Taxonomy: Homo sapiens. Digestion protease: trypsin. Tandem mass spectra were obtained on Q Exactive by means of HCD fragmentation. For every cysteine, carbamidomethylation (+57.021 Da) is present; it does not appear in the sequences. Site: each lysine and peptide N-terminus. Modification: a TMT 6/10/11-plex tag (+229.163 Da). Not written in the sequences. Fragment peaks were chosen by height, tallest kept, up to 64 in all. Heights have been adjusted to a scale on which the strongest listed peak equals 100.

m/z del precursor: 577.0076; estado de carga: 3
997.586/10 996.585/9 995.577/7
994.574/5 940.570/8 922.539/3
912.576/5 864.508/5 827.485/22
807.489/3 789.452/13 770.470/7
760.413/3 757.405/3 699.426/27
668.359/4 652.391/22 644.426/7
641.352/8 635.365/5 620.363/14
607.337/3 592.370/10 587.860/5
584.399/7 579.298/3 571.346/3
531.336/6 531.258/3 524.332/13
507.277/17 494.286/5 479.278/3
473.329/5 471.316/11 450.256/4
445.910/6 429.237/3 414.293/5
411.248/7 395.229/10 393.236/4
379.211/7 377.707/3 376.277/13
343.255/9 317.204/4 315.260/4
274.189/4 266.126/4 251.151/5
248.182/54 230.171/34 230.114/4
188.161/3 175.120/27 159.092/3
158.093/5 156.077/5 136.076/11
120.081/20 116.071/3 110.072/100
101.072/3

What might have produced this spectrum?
{"LAGLDAGLHQLHVR": "99%"}

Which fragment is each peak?
Imm-Q at 101.072, Imm-H at 110.072, y1-NH3 at 158.093, y1 at 175.120, intact tag at 230.171, internal-LH at 251.151, internal-HQ at 266.126, y2 at 274.189, a1 at 315.260, b1 at 343.255, internal-LHQ at 379.211, y3-H2O at 393.236, y6^2 at 395.229, y3 at 411.248, b2 at 414.293, b3 at 471.316, y4 at 524.332, b4 at 584.399, y5-NH3 at 635.365, y5 at 652.391, b5 at 699.426, b6 at 770.470, y6 at 789.452, b7 at 827.485, a8 at 912.576, b8 at 940.570

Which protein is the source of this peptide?
C-type lectin domain family 11 member A (CLEC11A, Q9Y240), residues 115 to 128.

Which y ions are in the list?
y1, y2, y3, y4, y5 and y6.